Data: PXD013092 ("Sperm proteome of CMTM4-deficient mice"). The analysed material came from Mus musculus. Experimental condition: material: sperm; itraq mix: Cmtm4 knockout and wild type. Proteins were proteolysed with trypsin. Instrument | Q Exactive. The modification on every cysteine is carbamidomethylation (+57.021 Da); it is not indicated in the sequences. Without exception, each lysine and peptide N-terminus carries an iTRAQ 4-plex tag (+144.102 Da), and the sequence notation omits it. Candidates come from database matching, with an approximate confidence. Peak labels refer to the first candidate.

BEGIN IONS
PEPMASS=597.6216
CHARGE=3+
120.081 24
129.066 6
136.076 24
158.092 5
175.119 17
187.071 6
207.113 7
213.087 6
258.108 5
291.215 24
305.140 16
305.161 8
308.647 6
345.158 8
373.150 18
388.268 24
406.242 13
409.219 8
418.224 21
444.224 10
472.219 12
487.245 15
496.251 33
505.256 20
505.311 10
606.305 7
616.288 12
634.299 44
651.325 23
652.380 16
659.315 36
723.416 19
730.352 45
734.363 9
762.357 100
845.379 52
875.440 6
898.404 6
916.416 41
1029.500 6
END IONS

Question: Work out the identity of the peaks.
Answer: 120.081 [immonium F] | 136.076 [immonium Y] | 158.092 [y1-NH3] | 175.119 [y1] | 187.071 [internal-AD] | 258.108 [internal-EQ] | 305.140 [b1] | 305.161 [y2-NH3] | 409.219 [y3] | 418.224 [b2] | 487.245 [b3-H2O] | 496.251 [y4] | 505.256 [b3] | 606.305 [a4] | 616.288 [b4-H2O] | 634.299 [b4] | 659.315 [y5] | 730.352 [y6] | 734.363 [a5] | 762.357 [b5] | 845.379 [y7] | 875.440 [b6] | 898.404 [y8-H2O] | 916.416 [y8] | 1029.500 [y9]

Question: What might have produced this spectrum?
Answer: CLSEQIADAYSSFR
Probability: 99%

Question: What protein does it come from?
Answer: Torsin-1A-interacting protein 1 (Tor1aip1, Q921T2), residues 436 to 449.

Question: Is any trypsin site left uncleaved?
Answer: No, none.

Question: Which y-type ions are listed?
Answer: y1, y3, y4, y5, y6, y7, y8 and y9.